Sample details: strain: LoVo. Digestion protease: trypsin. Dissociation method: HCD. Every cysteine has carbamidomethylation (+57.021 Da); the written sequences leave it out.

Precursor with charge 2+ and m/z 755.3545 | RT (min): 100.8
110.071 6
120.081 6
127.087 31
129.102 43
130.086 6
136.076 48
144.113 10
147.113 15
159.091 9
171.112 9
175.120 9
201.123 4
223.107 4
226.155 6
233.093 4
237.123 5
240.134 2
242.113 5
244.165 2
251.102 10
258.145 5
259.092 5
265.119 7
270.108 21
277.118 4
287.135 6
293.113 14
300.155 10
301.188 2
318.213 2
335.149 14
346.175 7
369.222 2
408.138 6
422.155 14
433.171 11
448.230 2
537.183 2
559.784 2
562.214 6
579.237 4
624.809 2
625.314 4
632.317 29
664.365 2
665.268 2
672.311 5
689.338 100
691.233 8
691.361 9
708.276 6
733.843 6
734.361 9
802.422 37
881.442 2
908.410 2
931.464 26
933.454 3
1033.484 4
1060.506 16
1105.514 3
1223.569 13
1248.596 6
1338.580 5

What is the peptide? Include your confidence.
[Carbamyl]-KDYEEIGPSICR - very strong

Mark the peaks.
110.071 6 unassigned
120.081 6 unassigned
127.087 31 unassigned
129.102 43 unassigned
130.086 6 unassigned
136.076 48 imm Y
144.113 10 a(1)
147.113 15 unassigned
159.091 9 unassigned
171.112 9 int. IG
175.120 9 y(1)
201.123 4 int. SI
223.107 4 unassigned
226.155 6 unassigned
233.093 4 unassigned
237.123 5 unassigned
240.134 2 unassigned
242.113 5 int. GPS
244.165 2 unassigned
251.102 10 unassigned
258.145 5 unassigned
259.092 5 int. EE
265.119 7 int. YE-CO
270.108 21 b(2)-NH3
277.118 4 unassigned
287.135 6 b(2)
293.113 14 int. YE
300.155 10 int. EIG
301.188 2 unassigned
318.213 2 unassigned
335.149 14 y(2)
346.175 7 unassigned
369.222 2 unassigned
408.138 6 int. DYE
422.155 14 int. YEE
433.171 11 b(3)-NH3
448.230 2 y(3)
537.183 2 int. DYEE
559.784 2 unassigned
562.214 6 b(4)-NH3
579.237 4 b(4)
624.809 2 unassigned
625.314 4 unassigned
632.317 29 y(5)
664.365 2 unassigned
665.268 2 unassigned
672.311 5 y(6)-NH3
689.338 100 y(6)
691.233 8 unassigned
691.361 9 unassigned
708.276 6 b(5)
733.843 6 unassigned
734.361 9 unassigned
802.422 37 y(7)
881.442 2 unassigned
908.410 2 unassigned
931.464 26 y(8)
933.454 3 unassigned
1033.484 4 unassigned
1060.506 16 y(9)
1105.514 3 unassigned
1223.569 13 y(10)
1248.596 6 unassigned
1338.580 5 unassigned

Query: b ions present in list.
b2, b4 and b5.

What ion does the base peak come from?
m/z 689.338 is identified as y(6), representing the last 6 residues (GPSICR), charge 1+.

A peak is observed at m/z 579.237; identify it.
Peak at m/z 579.237, assigned b(4): the first 4 residues (KDYE), charge 1+.